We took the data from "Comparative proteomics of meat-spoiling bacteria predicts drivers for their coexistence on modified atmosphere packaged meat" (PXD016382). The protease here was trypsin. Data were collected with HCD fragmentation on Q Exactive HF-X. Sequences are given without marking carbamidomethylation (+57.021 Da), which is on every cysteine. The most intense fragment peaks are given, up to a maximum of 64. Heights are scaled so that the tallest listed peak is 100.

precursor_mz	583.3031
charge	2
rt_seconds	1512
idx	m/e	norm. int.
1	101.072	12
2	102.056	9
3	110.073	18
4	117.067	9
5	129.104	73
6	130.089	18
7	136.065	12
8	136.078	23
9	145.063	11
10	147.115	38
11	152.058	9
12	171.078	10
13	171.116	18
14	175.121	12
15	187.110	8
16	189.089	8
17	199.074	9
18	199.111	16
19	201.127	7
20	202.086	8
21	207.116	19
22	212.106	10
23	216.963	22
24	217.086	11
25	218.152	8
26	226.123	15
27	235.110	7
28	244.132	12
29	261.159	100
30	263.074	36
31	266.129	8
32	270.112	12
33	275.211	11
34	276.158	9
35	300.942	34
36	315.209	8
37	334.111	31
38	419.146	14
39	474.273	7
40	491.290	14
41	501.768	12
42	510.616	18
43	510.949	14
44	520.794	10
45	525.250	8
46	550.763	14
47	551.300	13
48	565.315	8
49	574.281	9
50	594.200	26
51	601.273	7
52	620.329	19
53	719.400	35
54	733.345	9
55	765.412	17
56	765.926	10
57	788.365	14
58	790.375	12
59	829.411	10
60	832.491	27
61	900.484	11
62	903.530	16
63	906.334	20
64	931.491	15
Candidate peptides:
#1 M(ox)DALVESEKK, probability 99%
Modifications: oxidation on M1
Formula: C48H84N12O19S
Monoisotopic mass: 1164.5696 Da
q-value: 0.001
Source protein: Small ribosomal subunit protein uS19 (rpsS, A0A2R7ZUA7)
Measured neutral mass: 1164.592 Da
Matched peaks:
* 147.115 = y1
* 275.211 = y2
* 491.290 = y4
* 620.329 = y5
* 719.400 = y6
* 832.491 = y7
* 903.530 = y8
* 263.074 = b2
* 334.111 = b3
* 129.104 = y1-H2O
* 130.089 = y1-NH3
* 199.074 = b2-CH4SO
* 270.112 = b3-CH4SO
* 551.300 = precursor-CH4SO++
* 102.056 = imm. E